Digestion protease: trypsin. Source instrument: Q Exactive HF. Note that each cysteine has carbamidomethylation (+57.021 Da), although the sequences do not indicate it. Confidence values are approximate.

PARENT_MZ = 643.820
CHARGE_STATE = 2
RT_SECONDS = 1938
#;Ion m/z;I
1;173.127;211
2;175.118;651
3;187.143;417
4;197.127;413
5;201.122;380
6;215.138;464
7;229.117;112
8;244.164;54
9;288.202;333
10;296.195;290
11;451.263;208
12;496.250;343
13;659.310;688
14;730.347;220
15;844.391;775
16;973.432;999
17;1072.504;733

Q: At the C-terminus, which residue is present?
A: Arginine, R.

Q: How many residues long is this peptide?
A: 11 residues in total.

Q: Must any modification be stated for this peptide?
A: None to report.

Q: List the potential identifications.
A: LTVENAYAYSR
Confidence in the match: 0.99
Close rivals: nothing close

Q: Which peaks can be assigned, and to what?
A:
173.127  int TV-CO
175.118  y1
187.143  a2
197.127  b2-H2O
201.122  int TV
215.138  b2
229.117  int VE
296.195  b3-H2O
496.250  y4
659.310  y5
730.347  y6
844.391  y7
973.432  y8
1072.504  y9

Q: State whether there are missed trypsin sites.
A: Zero missed sites.

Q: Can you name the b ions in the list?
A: b2.